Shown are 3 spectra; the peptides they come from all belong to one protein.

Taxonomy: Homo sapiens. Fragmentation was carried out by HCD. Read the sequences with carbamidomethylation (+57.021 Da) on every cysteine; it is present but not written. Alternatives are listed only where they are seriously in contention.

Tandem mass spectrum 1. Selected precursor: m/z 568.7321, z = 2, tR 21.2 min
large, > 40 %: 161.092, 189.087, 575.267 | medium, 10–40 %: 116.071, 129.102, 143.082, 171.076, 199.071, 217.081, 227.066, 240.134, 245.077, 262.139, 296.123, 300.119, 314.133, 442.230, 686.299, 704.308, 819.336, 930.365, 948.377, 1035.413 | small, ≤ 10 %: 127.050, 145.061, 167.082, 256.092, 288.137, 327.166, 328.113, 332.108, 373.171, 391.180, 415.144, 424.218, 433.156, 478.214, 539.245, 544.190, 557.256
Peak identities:
161.092,a(2)
171.076,b(2)-H2O
189.087,b(2)
199.071,internal-SE-H2O
217.081,internal-SE
227.066,internal-ED-H2O
245.077,internal-ED
262.139,y(2)
288.137,y(5)++
296.123,internal-EPS-H2O
300.119,b(3)-H2O
314.133,internal-EPS
332.108,internal-SED
373.171,y(3)-H2O
391.180,y(3)
415.144,b(4)-H2O
433.156,b(4)
442.230,internal-PSEK
478.214,y(4)
544.190,b(5)-H2O
557.256,y(5)-H2O
575.267,y(5)
686.299,y(6)-H2O
704.308,y(6)
819.336,y(7)
930.365,y(8)-H2O
948.377,y(8)
1035.413,y(9)
Rank 1: TSEDEPSEKD, probability 0.99

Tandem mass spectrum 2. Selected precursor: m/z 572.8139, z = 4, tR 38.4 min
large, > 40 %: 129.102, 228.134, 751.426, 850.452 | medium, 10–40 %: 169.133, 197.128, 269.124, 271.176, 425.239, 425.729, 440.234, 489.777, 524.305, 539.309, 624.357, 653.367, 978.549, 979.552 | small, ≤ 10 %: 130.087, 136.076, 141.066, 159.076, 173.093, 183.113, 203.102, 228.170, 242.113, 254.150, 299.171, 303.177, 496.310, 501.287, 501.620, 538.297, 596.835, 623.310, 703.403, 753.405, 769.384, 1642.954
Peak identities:
141.066,internal-TG-H2O
159.076,internal-TG
169.133,internal-PV-CO
173.093,internal-AT
197.128,internal-PV
203.102,internal-TT
228.134,b(3)
228.170,internal-VK
271.176,a(4)
299.171,b(4)
303.177,y(2)
425.239,internal-PVLD
425.729,y(7)++
440.234,y(3)
489.777,y(8)++
501.287,y(13)+++
501.620,y(13)+++ isotope
524.305,internal-PVLDV
539.309,y(9)++
624.357,y(5)
653.367,y(11)++
751.426,y(13)++
753.405,y(6)
769.384,b(9)-H2O
850.452,y(7)
978.549,y(8)
Rank 1: GGLATTGTQPVLDVKPEAIHQR, probability 0.99

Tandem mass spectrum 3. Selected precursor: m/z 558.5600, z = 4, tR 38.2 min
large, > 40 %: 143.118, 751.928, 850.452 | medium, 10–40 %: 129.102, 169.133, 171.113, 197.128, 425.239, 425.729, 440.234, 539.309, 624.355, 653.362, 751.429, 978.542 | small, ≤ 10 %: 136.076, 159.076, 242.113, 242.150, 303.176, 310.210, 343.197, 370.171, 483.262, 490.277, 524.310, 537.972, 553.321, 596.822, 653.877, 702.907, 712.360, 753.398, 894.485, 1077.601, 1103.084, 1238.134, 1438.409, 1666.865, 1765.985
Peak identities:
143.118,a(2)
159.076,internal-TG
169.133,internal-PV-CO
171.113,b(2)
197.128,internal-PV
242.150,b(3)
303.176,y(2)
310.210,internal-PVL
343.197,b(4)
425.239,internal-PVLD
425.729,y(7)++
440.234,y(3)
483.262,b(6)-H2O
524.310,internal-PVLDV
539.309,y(9)++
553.321,y(4)
596.822,y(10)++
624.355,y(5)
653.362,y(11)++
702.907,y(12)++
712.360,b(8)-H2O
751.429,y(13)++
751.928,y(13)++ isotope
753.398,y(6)
850.452,y(7)
894.485,y(16)++
978.542,y(8)
1077.601,y(9)
Rank 1: GLATTGTQPVLDVKPEAIHQR, probability 0.99

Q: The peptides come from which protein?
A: Fructose-1,6-bisphosphatase isozyme 2 (FBP2, O00757).

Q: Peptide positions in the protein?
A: TSEDEPSEKD (143-152), GGLATTGTQPVLDVKPEAIHQR (293-314), GLATTGTQPVLDVKPEAIHQR (294-314).

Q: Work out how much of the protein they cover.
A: The covered part amounts to 32 of 339 residues (9%).